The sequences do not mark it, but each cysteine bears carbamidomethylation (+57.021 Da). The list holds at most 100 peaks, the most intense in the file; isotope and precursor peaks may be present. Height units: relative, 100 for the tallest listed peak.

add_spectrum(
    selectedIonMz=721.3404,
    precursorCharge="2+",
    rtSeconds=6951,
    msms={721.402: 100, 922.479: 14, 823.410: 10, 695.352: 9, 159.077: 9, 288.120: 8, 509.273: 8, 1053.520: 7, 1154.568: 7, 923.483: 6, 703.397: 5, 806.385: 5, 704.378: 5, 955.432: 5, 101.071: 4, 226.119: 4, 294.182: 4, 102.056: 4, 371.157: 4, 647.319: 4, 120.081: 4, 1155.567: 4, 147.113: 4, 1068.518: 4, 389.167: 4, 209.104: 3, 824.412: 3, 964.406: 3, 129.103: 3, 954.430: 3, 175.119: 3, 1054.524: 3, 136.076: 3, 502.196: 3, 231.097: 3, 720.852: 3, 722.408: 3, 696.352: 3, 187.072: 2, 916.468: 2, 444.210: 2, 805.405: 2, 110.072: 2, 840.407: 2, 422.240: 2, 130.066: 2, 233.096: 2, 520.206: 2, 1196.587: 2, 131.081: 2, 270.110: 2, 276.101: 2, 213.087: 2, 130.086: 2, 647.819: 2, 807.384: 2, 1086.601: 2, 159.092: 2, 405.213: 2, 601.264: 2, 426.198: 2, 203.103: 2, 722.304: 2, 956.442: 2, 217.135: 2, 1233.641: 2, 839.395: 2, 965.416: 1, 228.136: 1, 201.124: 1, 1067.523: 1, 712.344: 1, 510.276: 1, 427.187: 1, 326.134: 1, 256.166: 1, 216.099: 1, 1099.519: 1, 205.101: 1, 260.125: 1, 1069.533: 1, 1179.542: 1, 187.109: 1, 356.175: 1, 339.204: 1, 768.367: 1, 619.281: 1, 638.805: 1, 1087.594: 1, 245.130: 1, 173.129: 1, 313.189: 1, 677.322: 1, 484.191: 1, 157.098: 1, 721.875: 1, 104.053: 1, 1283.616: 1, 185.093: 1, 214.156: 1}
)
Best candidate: TGETMVQWSQFK
Reliability: very strong, 99%
Competing matches: nothing close
Modified residues: none | Chemical formula: C64H96N16O20S | Cleavages seen: 10 of 11 | From protein: Serine/threonine-protein phosphatase 4 regulatory subunit 2 (PPP4R2, Q5ZMU6) | Location: 35-46 | Measured neutral mass: 1440.666 Da
Matched peaks:
101.071	imm. Q
102.056	imm. E
104.053	imm. M
120.081	imm. F
129.103	y1-H2O
130.086	y1-NH3
131.081	a2
147.113	y1
159.077	b2
159.092	imm. W
187.072	int(GE)
203.103	int(ET-CO)
205.101	int(TM-CO)
213.087	int(ET-H2O)
216.099	int(SQ)
228.136	int(VQ)
231.097	int(ET)
233.096	int(TM)
260.125	a3
270.110	b3-H2O
288.120	b3
294.182	y2
371.157	b4-H2O
389.167	b4
405.213	y3-NH3
422.240	y3
502.196	b5-H2O
509.273	y4
510.276	y4 isotope
520.206	b5
601.264	b6-H2O
619.281	b6
695.352	y5
696.352	y5 isotope
712.344	parent-H2O++
805.405	y6-H2O
806.385	y6-NH3
807.384	y6-NH3 isotope
823.410	y6
824.412	y6 isotope
922.479	y7
923.483	y7 isotope
1053.520	y8
1054.524	y8 isotope
1154.568	y9
1155.567	y9 isotope
1283.616	y10

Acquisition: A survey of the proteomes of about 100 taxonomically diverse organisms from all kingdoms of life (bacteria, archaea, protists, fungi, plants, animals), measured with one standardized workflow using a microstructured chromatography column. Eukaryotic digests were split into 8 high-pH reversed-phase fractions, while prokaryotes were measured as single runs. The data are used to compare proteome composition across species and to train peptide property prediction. Conditions of this sample: organism: Gallus gallus; fraction: high-pH fraction 7. The protease here was trypsin. These are HCD spectra acquired on Q Exactive.